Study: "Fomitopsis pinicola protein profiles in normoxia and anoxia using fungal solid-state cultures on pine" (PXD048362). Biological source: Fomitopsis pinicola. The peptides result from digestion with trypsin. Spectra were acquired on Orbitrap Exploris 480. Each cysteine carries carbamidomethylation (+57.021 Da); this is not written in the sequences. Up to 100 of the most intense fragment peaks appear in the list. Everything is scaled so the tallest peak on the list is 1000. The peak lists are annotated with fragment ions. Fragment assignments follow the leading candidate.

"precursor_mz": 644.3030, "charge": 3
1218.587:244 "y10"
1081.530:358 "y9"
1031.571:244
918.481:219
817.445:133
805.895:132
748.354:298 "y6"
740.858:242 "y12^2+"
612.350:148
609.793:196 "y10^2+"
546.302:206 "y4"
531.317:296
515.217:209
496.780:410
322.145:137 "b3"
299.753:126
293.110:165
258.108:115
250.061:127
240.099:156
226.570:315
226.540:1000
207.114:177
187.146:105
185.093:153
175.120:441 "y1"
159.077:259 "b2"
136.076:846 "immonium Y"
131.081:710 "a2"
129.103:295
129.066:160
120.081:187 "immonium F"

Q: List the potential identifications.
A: SAYEYVHSFVSDQKDR
Confidence: 99%
Lower-ranked matches: none found

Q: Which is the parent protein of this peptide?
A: MICOS complex subunit MIC60 (FOMPIDRAFT_1023149, S8EEK0, Fomitopsis schrenkii), residues 108 to 123.

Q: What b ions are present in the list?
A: b2 and b3.

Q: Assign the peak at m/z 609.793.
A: The peak at m/z 609.793 is the ion y10^2+, which here means the last 10 residues (HSFVSDQKDR), charge 2+.